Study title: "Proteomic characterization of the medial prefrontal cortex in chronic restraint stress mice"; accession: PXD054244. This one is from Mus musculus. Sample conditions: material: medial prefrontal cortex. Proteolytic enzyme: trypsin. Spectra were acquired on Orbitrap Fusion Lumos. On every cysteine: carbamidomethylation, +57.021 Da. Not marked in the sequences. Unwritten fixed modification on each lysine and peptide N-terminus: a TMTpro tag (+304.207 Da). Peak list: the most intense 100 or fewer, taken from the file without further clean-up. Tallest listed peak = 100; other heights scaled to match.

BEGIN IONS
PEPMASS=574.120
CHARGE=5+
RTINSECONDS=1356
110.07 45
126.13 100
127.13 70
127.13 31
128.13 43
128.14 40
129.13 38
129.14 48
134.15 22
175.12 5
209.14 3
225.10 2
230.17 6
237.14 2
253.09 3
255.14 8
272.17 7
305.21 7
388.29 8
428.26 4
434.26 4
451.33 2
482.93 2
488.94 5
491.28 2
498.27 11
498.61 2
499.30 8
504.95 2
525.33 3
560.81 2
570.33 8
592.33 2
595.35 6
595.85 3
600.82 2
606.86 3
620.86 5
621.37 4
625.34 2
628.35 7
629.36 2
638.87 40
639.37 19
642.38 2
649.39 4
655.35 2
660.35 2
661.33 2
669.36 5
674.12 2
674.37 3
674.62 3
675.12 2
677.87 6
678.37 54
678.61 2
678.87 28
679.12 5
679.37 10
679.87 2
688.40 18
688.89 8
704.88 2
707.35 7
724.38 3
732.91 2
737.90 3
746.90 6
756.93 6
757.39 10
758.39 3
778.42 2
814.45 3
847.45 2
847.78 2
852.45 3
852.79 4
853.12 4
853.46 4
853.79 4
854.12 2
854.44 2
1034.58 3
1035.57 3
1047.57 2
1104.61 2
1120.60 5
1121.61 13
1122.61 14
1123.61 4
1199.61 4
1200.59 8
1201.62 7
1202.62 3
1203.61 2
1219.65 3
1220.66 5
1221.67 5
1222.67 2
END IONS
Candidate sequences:
- EGTDKTNHVSKEEAGVPR	strong
Modifications: only the fixed ones; Formula: C104[13C]21H207N29[15N]6O40; Calculated monoisotopic mass: 2865.5766 Da; Intensity explained: 67%; Species: Mus musculus; Neutral mass: 2865.564 Da; Order taken from the database: G15-V16
Fragment annotation:
| m/z | ion |
|---|---|
| 110.07 | imm(H) |
| 126.13 | tag reporter |
| 127.13 | tag reporter |
| 127.13 | tag reporter |
| 128.13 | tag reporter |
| 128.14 | tag reporter |
| 129.13 | tag reporter |
| 129.14 | tag reporter |
| 134.15 | tag reporter |
| 175.12 | y(1) |
| 209.14 | internal HV-CO |
| 237.14 | internal HV |
| 255.14 | y(2)-NH3 |
| 272.17 | y(2) |
| 305.21 | whole tag |
| 428.26 | y(4) |
| 434.26 | b(1) |
| 491.28 | b(2) |
| 499.30 | y(5) |
| 504.95 | y(11) 3+ |
| 570.33 | b(5) 2+ |
| 592.33 | b(3) |
| 595.35 | y(8) 2+ |
| 595.85 | y(8) 2+ M+1 |
| 620.86 | b(6) 2+ |
| 628.35 | y(6) |
| 638.87 | y(9) 2+ |
| 639.37 | y(9) 2+ M+1 |
| 649.39 | internal TDK |
| 669.36 | b(7)-NH3 2+ |
| 677.87 | b(7) 2+ |
| 688.40 | y(10) 2+ |
| 707.35 | b(4) |
| 737.90 | b(8)-NH3 2+ |
| 756.93 | y(11) 2+ |
| 757.39 | y(7) |